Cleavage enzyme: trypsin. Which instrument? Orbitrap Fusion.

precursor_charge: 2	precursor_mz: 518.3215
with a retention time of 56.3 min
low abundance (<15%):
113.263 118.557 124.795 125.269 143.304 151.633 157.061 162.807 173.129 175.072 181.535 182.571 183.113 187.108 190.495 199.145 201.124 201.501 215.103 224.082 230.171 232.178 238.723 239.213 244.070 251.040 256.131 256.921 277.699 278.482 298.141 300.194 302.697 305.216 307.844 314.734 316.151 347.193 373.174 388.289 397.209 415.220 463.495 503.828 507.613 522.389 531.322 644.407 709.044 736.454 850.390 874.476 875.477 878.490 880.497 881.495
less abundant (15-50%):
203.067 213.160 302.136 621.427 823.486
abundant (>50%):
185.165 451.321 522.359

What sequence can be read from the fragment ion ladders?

Precursor: m/z 518.3215; charge: 2+; neutral mass: 1034.628 Da.

y series, C-terminal residue first, counted from water plus a proton (19.018):
y1 451.321: +432.303 = K(+304.21)
y2 522.359: +71.038 = A
y3 621.427: +99.068 = V
y4 736.454: +115.027 = D
y5 823.486: +87.032 = S
Interval from the last y ion to the full peptide (MH+): 212.15 = possibly L/I + V

b ions read from the N-terminal end; the starting point is a proton (1.007):
b2 213.160: +212.153 = possibly L/I + V
b3 300.194: +87.034 = S
b4 415.220: +115.026 = D
Gap between the last b ion and the whole peptide (MH+, less water): 602.41 = a stretch that the mass alone does not identify

Partial sequence: [212.153 Da]SDVAK(+304.21).

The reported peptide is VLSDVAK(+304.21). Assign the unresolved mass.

VL weighs 212.152, for the gap of 212.153.
The peptide's calculated mass is 1034.630 Da.

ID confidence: 0.95
Annotated peaks: internal-LS-CO 173.129, internal-SD-CO 175.072, internal-LS-H2O 183.113, a2 185.165, internal-DV-CO 187.108, internal-LS 201.124, internal-SD 203.067, b2 213.160, internal-DV 215.103, internal-LSD-H2O 298.141, b3 300.194, internal-SDV 302.136, tag ion 305.216, internal-LSD 316.151, internal-SDVA 373.174, b4-H2O 397.209, b4 415.220, y1 451.321, y2 522.359, y3 621.427, y4 736.454, y5 823.486